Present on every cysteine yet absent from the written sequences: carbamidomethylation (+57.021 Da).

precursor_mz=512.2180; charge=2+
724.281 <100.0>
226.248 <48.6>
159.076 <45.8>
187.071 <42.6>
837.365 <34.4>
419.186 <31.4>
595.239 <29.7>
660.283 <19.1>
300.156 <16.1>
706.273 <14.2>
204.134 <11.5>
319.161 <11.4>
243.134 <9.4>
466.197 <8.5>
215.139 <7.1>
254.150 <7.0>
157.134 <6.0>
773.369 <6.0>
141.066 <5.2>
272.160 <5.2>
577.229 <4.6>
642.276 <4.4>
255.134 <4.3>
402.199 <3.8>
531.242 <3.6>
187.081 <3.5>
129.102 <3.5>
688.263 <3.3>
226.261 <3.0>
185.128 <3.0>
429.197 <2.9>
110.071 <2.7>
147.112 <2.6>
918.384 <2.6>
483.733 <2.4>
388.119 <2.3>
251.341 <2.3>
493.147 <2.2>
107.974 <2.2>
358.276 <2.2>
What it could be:
* DAIEEM(+15.99)N(+0.98)GK, confident, 99%
Modifications: oxidation on M6 and deamidation on N7 | Theoretical neutral mass: 1022.4226 Da | Error: -1.2 ppm | Matched intensity: 81% | Cleavages seen: 7 of 8 | Neutral mass: 1022.421 Da
Fragment annotation: 129.102: y1-H2O; 147.112: y1; 157.134: internal AI-CO; 159.076: a2; 185.128: internal AI; 187.071: b2; 204.134: y2; 215.139: internal IE-CO; 243.134: internal IE; 272.160: a3; 300.156: b3; 319.161: y3; 402.199: y4-CH4SO; 419.186: y7++; 429.197: b4; 466.197: y4; 531.242: y5-CH4SO; 577.229: y5-H2O; 595.239: y5; 660.283: y6-CH4SO; 706.273: y6-H2O; 724.281: y6; 773.369: y7-CH4SO; 837.365: y7

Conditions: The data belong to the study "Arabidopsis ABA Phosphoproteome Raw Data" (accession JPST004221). Source species: Arabidopsis thaliana. Conditions of this sample: strain: Col-0; genotype: wild type; material: shoot; treatment: abscisic acid (ABA); dose: 50 µM; time: 90 min; extract: phosphopeptide enrichment (HAMMOC). Enzymatic digestion was performed using trypsin. Instrument used: Q Exactive. Fragmentation used: HCD.